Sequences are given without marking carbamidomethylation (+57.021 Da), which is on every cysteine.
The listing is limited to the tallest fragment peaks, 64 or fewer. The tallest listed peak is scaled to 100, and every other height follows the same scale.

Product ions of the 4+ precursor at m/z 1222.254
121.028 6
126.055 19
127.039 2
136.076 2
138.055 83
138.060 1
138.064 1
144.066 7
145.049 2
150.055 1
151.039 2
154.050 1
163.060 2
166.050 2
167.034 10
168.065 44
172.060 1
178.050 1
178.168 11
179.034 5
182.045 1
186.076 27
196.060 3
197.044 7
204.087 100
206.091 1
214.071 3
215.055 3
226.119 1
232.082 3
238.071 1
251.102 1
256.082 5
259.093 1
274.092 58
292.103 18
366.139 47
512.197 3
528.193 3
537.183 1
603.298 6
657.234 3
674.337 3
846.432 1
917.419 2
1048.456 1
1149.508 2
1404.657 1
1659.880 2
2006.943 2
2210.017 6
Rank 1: AVISMLN(+2878.02)ETMNEAPEETK as its M+1 isotope
Match confidence: probable, 90%
Monoisotopic mass: 4883.9490 Da; Matched intensity: 80%; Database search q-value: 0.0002; Order taken from the database: A1-E8, N11-E12, P14-K18
Fragment ions:
121.028 6 ?
126.055 19 ?
127.039 2 ?
136.076 2 ?
138.055 83 HexNAc fragment
138.060 1 ?
138.064 1 ?
144.066 7 HexNAc fragment
145.049 2 ?
150.055 1 ?
151.039 2 ?
154.050 1 ?
163.060 2 ?
166.050 2 ?
167.034 10 ?
168.065 44 HexNAc-2H2O
172.060 1 ?
178.050 1 ?
178.168 11 ?
179.034 5 ?
182.045 1 ?
186.076 27 HexNAc-H2O
196.060 3 ?
197.044 7 ?
204.087 100 HexNAc
206.091 1 ?
214.071 3 ?
215.055 3 ?
226.119 1 ?
232.082 3 ?
238.071 1 ?
251.102 1 ?
256.082 5 ?
259.093 1 internal-EE
274.092 58 NeuAc-H2O
292.103 18 NeuAc
366.139 47 HexHexNAc
512.197 3 HexHexNAcFuc
528.193 3 Hex2HexNAc
537.183 1 ?
603.298 6 y(5)
657.234 3 HexHexNAcNeuAc
674.337 3 y(6)
846.432 1 ?
917.419 2 y(8)
1048.456 1 y(9)
1149.508 2 y(10)
1404.657 1 b(13)
1659.880 2 ?
2006.943 2 Y0
2210.017 6 Y1

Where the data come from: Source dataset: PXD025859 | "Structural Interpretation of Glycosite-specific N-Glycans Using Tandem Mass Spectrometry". Conditions of this sample: organism: Mus musculus; material: brain; treatment: untreated; extract: C18 desalting, MAX then HILIC glycopeptide enrichment. Proteolysis was carried out with trypsin. Tandem mass spectra were obtained on Orbitrap Fusion Lumos by means of HCD fragmentation.